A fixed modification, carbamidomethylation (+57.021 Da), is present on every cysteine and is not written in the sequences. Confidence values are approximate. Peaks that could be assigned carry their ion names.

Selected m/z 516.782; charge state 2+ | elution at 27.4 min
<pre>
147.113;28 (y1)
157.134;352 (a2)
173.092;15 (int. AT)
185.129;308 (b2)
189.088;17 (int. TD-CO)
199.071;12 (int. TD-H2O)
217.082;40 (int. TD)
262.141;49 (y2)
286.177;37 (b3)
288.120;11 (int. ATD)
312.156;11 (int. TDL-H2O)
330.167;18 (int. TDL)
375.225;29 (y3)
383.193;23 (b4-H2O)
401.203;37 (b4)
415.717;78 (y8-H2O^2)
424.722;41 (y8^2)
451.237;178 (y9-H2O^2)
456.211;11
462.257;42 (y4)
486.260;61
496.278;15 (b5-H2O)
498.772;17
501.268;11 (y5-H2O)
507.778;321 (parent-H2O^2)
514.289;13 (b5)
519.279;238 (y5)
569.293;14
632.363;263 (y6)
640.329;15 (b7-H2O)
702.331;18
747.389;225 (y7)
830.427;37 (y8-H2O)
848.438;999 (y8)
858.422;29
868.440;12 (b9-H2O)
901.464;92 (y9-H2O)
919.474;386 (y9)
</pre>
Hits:
* LATDLGSLDK (prob. 0.99)
Formula: C44H77N11O17
Calculated monoisotopic mass: 1031.5499 Da
Backbone bonds with an ion: 9 of 9
Source protein: Putative endoribonuclease L-PSP (FEAC_12570, A0A0D8FUH2)
Protein's organism: Ferrimicrobium acidiphilum
Residues whose order the peaks leave open: none

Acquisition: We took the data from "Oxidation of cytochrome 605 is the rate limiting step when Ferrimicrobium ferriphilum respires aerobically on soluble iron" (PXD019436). Source organism: Ferrimicrobium acidiphilum DSM 19497. Cells lysed in 1% SDS with sonication, reduced with TCEP, alkylated with iodoacetamide, chloroform-methanol precipitated, trypsin digested, SepPak cleaned, basic reverse phase fractionated into 12 fractions; nano C18 LC on Orbitrap Fusion, DDA HCD. Recorded for this sample: strain: DSM 19497; material: cells. Digestion: trypsin. Instrument and fragmentation method: Orbitrap Fusion, HCD.